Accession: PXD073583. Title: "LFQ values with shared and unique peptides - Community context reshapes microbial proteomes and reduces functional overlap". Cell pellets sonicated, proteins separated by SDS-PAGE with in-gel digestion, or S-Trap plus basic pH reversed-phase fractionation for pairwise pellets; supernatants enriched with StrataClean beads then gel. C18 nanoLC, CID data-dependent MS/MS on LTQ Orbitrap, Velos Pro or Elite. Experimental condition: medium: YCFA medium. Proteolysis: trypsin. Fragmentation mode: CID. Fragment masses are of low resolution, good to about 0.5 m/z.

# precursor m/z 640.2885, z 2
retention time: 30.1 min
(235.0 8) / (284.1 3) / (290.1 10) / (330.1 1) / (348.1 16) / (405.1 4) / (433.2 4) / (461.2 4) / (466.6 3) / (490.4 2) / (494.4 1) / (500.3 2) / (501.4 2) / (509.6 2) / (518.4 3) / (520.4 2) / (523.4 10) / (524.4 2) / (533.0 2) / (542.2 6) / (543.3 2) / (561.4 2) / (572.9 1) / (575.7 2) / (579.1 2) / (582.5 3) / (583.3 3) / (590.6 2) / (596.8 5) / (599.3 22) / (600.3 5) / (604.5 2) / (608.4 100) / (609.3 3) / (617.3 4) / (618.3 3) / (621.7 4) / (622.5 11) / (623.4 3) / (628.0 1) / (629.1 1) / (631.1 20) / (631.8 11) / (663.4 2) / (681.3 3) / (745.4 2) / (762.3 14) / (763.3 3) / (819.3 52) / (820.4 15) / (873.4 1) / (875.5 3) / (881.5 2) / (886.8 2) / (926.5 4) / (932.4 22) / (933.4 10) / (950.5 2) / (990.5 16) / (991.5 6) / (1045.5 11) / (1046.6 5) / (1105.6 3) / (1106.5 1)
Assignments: 290.1: y2 +DR, 405.1: y3 +D, 542.2: y4 +H, 599.3: y5 +G, 762.3: y6 +Y, 819.3: y7 +G, 932.4: y8 +L, 1045.5: y9 +I, 523.4: y9^2, 596.8: y10^2 +M[+15.9949], 235.0: b2 +SM[+15.9949], 348.1: b3 +I, 461.2: b4 +L, 518.4: b5 +G, 681.3: b6 +Y, 875.5: b8 +GH, 990.5: b9 +D, 1105.6: b10 +D, 745.4: y6-NH3, 500.3: b5-H2O, 433.2: a4, 631.1: precursor-H2O^2, 543.3: y4 isotope, 600.3: y5 isotope, 763.3: y6 isotope, 820.4: y7 isotope, 933.4: y8 isotope, 991.5: b9 isotope, 1046.6: y9 isotope, 1106.5: b10 isotope
ID: SM[+15.9949]ILGYGHDDR, 0.99
Error: -3.0 ppm; Bond coverage: 10 of 10; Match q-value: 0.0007; Protein: M18 family aminopeptidase (SAMN02745229_02352, A0A1M5ZKM1); Protein positions: 283-293; Taxon: Butyrivibrio fibrisolvens